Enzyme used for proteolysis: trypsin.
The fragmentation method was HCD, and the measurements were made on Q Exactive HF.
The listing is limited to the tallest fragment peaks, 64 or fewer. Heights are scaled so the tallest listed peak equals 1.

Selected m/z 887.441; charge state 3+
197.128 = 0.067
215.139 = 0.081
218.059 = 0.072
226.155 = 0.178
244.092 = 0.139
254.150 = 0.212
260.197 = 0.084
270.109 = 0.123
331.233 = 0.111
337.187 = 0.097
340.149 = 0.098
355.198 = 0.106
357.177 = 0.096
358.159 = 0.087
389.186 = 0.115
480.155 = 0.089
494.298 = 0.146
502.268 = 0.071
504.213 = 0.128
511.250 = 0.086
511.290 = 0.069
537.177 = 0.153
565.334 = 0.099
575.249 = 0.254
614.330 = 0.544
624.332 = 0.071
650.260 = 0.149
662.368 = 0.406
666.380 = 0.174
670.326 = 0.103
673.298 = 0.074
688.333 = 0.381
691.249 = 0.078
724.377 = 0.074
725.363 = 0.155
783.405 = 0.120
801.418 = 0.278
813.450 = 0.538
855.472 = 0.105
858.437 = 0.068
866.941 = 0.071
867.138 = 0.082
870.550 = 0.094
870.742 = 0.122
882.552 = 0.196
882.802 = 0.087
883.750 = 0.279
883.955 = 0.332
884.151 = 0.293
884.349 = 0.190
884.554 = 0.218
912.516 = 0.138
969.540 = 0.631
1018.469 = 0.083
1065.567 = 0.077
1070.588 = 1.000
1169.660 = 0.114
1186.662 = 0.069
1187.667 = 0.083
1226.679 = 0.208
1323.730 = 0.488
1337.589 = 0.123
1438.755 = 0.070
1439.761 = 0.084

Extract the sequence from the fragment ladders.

Precursor record: m/z 887.441 | charge 3+ | neutral mass 2659.301 Da.

Beginning at water plus a proton (19.018), read the y ions from the C-terminus:
y2 260.197: +241.179 = tentatively K + L/I, order unknown
y3 331.233: +71.036 = A
y4 494.298: +163.065 = Y
y5 565.334: +71.036 = A
y6 666.380: +101.046 = T
y7 813.450: +147.070 = F
y8 912.516: +99.066 = V
y9 969.540: +57.024 = G
y10 1070.588: +101.048 = T
y11 1169.660: +99.072 = V
y12 1226.679: +57.019 = G
y13 1323.730: +97.051 = P
y14 1438.755: +115.025 = D
From the end of the y ladder to the whole peptide (MH+): 1221.55 = a gap, not read here

The b-ion series, read from the N-terminus, with a start of 1.007 (one proton):
b 244.092: +243.085 = tentatively D + Q, or E + N, or G + W, order unknown
b 357.177: +113.085 = L/I
b 504.213: +147.036 = M(+15.99)
b 575.249: +71.036 = A
b 688.333: +113.084 = L/I
b 801.418: +113.085 = L/I
b 858.437: +57.019 = G
b 1018.469: +160.032 = C(+57.02)
b 1337.589: +319.120 = a gap, not read here

Given the precursor mass, the b ion at 1018.469 and the y ion at 1438.755 break bonds that are 204.09 apart: tentatively F + G, order unknown

Putting the steps together: [gap 243.085]LM[Oxidation]ALLGC[Carbamidomethyl][gap 204.09]DPGVTGVFTAYA[gap 241.179]. This is not a full sequence. Each L may be isoleucine.

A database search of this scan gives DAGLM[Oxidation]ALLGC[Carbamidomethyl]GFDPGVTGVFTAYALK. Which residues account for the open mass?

DAG accounts for the 243.085 gap (calc. 243.086).
GF accounts for the 204.09 gap (calc. 204.090).
LK accounts for the 241.179 gap (calc. 241.179).
Calculated mass 2659.303 Da; observed 2659.301 Da.

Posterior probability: 0.99
Assignments: 218.059 (internal GC[Carbamidomethyl]), 244.092 (b3), 254.150 (internal PGV), 260.197 (y2), 270.109 (internal DPG), 331.233 (y3), 355.198 (internal PGVT), 357.177 (b4), 389.186 (internal AGLM[Oxidation]), 480.155 (internal C[Carbamidomethyl]GFD), 494.298 (y4), 504.213 (b5), 511.250 (b6-CH4SO), 511.290 (internal PGVTGV), 565.334 (y5), 575.249 (b6), 624.332 (b7-CH4SO), 662.368 (y13^2+), 666.380 (y6), 670.326 (b7-H2O), 688.333 (b7), 783.405 (b8-H2O), 801.418 (b8), 813.450 (y7), 858.437 (b9), 912.516 (y8), 969.540 (y9), 1018.469 (b10), 1070.588 (y10), 1169.660 (y11), 1226.679 (y12), 1323.730 (y13), 1337.589 (b13), 1438.755 (y14), 1439.761 (y14 iso1)